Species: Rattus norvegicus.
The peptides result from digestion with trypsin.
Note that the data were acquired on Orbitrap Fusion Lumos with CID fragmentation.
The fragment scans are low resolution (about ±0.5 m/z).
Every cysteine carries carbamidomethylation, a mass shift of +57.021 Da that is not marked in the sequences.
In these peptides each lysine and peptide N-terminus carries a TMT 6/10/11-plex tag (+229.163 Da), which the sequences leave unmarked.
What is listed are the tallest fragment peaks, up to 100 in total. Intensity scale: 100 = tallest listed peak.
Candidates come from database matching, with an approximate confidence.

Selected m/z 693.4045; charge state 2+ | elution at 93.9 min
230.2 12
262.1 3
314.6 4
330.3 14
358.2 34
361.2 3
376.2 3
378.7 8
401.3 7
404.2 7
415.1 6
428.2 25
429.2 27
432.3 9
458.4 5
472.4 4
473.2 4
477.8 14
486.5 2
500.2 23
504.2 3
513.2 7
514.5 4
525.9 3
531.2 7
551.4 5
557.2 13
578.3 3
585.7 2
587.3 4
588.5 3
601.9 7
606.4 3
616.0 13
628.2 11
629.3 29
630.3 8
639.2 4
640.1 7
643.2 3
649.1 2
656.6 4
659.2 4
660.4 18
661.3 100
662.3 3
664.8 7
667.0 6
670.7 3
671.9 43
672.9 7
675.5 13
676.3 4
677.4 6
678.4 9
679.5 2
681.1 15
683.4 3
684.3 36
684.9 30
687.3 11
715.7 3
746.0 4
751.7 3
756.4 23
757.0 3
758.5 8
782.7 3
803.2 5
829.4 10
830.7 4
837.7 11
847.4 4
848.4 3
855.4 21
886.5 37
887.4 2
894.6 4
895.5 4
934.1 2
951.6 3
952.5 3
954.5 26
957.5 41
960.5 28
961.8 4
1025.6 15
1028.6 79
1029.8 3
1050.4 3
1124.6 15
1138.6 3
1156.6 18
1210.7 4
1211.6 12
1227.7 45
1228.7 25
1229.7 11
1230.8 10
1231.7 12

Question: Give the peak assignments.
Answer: 262.1 -> y2, 330.3 -> a1, 358.2 -> b1, 361.2 -> y3, 401.3 -> a2, 429.2 -> b2, 432.3 -> y4, 500.2 -> b3, 531.2 -> y5, 557.2 -> b4, 628.2 -> b5, 684.3 -> p-H2O++, 756.4 -> b6, 758.5 -> y7, 829.4 -> y8, 855.4 -> b7, 886.5 -> y9, 887.4 -> y9 iso1, 954.5 -> b8, 957.5 -> y10, 1025.6 -> b9, 1028.6 -> y11, 1029.8 -> y11 iso1, 1124.6 -> b10, 1211.6 -> b11

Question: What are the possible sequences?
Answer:
  QAAGAQVVAVSR, probability 0.99

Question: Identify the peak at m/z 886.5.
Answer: mz=886.5; ion=y9; description=the last 9 residues (GAQVVAVSR), charge 1+

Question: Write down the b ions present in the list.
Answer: b1, b2, b3, b4, b5, b6, b7, b8, b9, b10 and b11.

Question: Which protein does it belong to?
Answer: L-xylulose reductase (Dcxr, Q920P0), residues 28 to 39.